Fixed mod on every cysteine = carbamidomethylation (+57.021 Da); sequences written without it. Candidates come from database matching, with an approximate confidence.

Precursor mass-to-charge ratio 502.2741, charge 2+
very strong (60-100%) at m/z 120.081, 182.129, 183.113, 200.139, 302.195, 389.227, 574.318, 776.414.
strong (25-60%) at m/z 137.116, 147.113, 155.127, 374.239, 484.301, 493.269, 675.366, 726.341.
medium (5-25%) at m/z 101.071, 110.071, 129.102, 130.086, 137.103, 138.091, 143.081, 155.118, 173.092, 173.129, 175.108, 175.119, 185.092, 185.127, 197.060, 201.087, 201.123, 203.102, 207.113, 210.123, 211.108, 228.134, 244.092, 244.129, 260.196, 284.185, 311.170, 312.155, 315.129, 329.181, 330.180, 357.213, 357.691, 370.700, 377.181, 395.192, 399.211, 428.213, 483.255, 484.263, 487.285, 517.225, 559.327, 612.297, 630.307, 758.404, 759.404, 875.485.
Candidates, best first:
1) QVTTAENLK, probability 0.99
Theoretical neutral mass: 1002.5346 Da | Precursor error: -0.9 ppm | Explained intensity: 54% | Protein: Origin recognition complex subunit 5 (ORC5, O43913) | Residues: 108-116 | Protein's organism: Homo sapiens
Peak identities: a1 at 101.071, y1-H2O at 129.102, y1-NH3 at 130.086, y1 at 147.113, internal TA at 173.092, internal VT-CO at 173.129, internal TT-CO at 175.108, internal VT-H2O at 183.113, internal TT-H2O at 185.092, a2 at 200.139, internal AE at 201.087, internal VT at 201.123, internal TT at 203.102, b2-H2O at 210.123, b2-NH3 at 211.108, b2 at 228.134, internal EN at 244.092, y2 at 260.196, b3-H2O at 311.170, b3-NH3 at 312.155, internal AEN at 315.129, b3 at 329.181, y3-NH3 at 357.213, y3 at 374.239, internal AENL at 428.213, b5-H2O at 483.255, parent-H2O²⁺ at 493.269, y5 at 574.318, b6-H2O at 612.297, b6 at 630.307, y6 at 675.366, b7-H2O at 726.341, y7-H2O at 758.404, y7 at 776.414, y8 at 875.485

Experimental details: organism=Homo sapiens. Conditions of this sample: strain: HEK293; material: cells; extract: total proteome; method: SILAC labelling; fraction: 09. Protease: trypsin. These are HCD spectra.